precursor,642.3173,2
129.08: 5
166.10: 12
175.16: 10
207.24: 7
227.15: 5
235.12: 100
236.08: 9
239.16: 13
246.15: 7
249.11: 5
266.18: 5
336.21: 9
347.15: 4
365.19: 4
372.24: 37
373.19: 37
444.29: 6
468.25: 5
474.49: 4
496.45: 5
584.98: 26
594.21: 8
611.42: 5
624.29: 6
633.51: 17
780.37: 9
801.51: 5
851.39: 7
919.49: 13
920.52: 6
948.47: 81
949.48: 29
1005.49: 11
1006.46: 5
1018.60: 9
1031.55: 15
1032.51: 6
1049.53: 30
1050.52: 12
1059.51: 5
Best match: PHTPAWNAAYR
Confidence in the match: firm
Modifications: none; Matched intensity: 60%; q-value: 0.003; From protein: Cadherin-2 (Cdh2, P15116); Neutral mass: 1282.620 Da; Termini: one end was not made by the enzyme
Peak identities: 175.16 y1, 207.24 a2, 235.12 b2, 336.21 b3, 584.98 y10-H2O++, 594.21 y5, 633.51 precursor-H2O++, 780.37 y6, 851.39 y7, 948.47 y8, 949.48 y8 isotope, 1031.55 y9-H2O, 1049.53 y9, 1050.52 y9 isotope

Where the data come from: The sample originates from Mus musculus. The digest was prepared with trypsin. Spectra from Orbitrap Fusion Lumos, fragmentation method HCD. Low-resolution MS/MS; allow 0.5 m/z on fragment masses.